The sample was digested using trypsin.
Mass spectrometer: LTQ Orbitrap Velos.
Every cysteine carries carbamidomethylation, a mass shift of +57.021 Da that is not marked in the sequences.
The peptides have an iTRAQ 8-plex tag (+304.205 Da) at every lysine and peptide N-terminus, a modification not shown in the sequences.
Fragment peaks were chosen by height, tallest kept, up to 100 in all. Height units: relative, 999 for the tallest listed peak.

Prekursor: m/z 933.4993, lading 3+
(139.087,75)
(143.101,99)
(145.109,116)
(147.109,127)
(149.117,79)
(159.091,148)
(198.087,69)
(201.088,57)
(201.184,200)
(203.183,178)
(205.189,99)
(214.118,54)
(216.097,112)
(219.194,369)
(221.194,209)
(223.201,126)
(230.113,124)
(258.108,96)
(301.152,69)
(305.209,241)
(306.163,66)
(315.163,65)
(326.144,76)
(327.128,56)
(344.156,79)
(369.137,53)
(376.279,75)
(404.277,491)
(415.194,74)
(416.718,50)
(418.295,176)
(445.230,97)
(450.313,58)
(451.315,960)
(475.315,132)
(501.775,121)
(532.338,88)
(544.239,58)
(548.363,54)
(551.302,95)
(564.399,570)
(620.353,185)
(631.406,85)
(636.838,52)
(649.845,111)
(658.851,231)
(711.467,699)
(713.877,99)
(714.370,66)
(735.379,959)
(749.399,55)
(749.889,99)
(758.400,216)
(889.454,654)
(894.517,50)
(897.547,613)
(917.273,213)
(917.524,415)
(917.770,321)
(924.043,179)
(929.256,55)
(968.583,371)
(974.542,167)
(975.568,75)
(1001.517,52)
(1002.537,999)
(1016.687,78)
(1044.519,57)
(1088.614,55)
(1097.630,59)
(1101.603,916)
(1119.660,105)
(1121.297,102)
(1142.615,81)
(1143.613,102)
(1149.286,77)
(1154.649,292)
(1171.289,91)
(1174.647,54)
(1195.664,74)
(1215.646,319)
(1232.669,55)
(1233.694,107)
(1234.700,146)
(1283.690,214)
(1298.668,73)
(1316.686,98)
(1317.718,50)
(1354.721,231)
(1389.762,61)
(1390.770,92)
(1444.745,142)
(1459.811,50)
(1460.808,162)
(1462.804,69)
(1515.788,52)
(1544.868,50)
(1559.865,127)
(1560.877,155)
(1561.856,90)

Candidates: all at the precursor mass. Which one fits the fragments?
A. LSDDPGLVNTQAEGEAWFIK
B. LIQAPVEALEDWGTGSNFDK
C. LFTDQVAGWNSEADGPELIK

A, i.e. LSDDPGLVNTQAEGEAWFIK.

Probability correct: 99%
Matched peaks:
159.091	W immonium
198.087	internal NT-H2O
201.088	internal AE
214.118	internal VN
216.097	internal NT
230.113	internal TQ
258.108	internal AEG
305.209	cleaved tag
315.163	internal VNT
326.144	internal NTQ-H2O
344.156	internal NTQ
415.194	internal NTQA
418.295	b1
451.315	y1
564.399	y2
620.353	b3
711.467	y3
735.379	b4
889.454	b6
897.547	y4
968.583	y5
974.542	a7
1002.537	b7
1097.630	y6
1101.603	b8
1154.649	y7
1215.646	b9
1283.690	y8
1316.686	b10
1354.721	y9
1444.745	b11
1515.788	b12